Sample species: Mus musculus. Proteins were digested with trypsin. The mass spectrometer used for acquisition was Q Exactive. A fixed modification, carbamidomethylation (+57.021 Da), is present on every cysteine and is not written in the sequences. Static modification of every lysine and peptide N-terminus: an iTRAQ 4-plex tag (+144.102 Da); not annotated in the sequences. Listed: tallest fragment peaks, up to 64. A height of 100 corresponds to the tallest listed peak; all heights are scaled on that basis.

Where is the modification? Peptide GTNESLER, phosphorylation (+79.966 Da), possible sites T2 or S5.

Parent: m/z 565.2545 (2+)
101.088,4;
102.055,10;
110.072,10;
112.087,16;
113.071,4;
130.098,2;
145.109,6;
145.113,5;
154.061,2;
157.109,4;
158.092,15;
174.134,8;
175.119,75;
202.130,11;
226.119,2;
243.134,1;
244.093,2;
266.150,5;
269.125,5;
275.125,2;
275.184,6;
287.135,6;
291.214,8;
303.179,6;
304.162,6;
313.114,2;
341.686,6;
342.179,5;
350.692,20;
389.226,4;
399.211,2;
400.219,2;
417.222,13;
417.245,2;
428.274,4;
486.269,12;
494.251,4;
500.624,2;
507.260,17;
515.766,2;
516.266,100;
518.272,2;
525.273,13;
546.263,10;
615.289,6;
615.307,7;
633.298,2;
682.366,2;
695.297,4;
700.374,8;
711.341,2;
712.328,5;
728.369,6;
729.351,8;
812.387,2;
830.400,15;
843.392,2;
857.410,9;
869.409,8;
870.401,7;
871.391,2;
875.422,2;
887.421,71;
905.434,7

The location is S5: GTNES(ph)LER. Looking at b2 at 303.179, b3 at 417.222 and b4 at 546.263, the match is with S5, not with T2.

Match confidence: 99%
Interpreted peaks:
175.119 → y1 +R
304.162 → y2 +E
417.245 → y3 +L
202.130 → b1 +G
303.179 → b2 +T
417.222 → b3 +N
546.263 → b4 +E
157.109 → y1-18
158.092 → y1-17
287.135 → y2-17
400.219 → y3-17
486.269 → y4-98
615.307 → y5-98
729.351 → y6-98
830.400 → y7-98
399.211 → b3-18
615.289 → b5-98
728.369 → b6-98
857.410 → b7-98
174.134 → a1
275.184 → a2
389.226 → a3
518.272 → a4
516.266 → prec-98^2
243.134 → internal LE
244.093 → internal NE
102.055 → imm. E
112.087 → imm. R-17
145.109 → cleaved tag